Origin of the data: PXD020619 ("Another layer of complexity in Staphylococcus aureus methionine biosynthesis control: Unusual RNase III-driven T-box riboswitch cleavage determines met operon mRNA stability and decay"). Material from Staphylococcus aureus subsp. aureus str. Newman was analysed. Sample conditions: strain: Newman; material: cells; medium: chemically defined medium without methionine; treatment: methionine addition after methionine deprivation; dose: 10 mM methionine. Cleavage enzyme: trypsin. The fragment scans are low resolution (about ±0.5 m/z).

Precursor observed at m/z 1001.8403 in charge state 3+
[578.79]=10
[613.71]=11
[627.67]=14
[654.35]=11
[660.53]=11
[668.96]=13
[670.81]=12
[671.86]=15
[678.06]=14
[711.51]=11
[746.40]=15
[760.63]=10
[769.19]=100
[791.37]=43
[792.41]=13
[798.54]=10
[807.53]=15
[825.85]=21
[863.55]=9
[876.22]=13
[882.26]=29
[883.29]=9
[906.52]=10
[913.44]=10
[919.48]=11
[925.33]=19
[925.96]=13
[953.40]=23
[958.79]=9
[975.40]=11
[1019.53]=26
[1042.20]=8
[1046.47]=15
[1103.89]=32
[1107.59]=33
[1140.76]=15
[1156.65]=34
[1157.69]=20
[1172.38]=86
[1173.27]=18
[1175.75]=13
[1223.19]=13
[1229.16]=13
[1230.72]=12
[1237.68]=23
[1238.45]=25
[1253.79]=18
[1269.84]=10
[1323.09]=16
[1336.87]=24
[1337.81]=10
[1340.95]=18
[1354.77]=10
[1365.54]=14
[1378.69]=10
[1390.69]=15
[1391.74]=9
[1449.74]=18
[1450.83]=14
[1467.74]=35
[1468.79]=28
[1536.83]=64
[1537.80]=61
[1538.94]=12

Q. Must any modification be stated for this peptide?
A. None to report.

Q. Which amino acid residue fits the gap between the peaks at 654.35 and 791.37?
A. The gap is 137.02, which matches histidine (H), residue mass 137.06.

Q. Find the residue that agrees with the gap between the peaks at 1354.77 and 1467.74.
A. A difference of 112.97 is observed; it matches leucine or isoleucine (L/I), residue mass 113.08.

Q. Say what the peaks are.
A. 654.35 y(6); 791.37 y(7); 906.52 y(8); 1019.53 y(9); 1156.65 y(10); 1536.83 y(14); 769.19 y(14)²⁺; 876.22 y(16)²⁺; 1103.89 y(20)²⁺; 1172.38 y(21)²⁺; 1237.68 y(22)²⁺; 798.54 b(7); 913.44 b(8); 1253.79 b(11); 1354.77 b(12); 678.06 b(12)²⁺; 1467.74 b(13); 1175.75 b(21)²⁺; 1449.74 b(13)-H2O; 792.41 y(7)+i; 1157.69 y(10)+i; 1450.83 b(13)-H2O+i; 1468.79 b(13)+i; 1537.80 y(14)+i

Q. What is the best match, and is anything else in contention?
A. MVEGLMHDLNITIPVAIHLDHGSSFEK
Probability correct: 0.99
Not ruled out: -

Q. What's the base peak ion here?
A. The ion observed at m/z 769.19 is y(14)²⁺. It represents the last 14 residues (PVAIHLDHGSSFEK), charge 2+.

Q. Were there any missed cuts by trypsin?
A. No.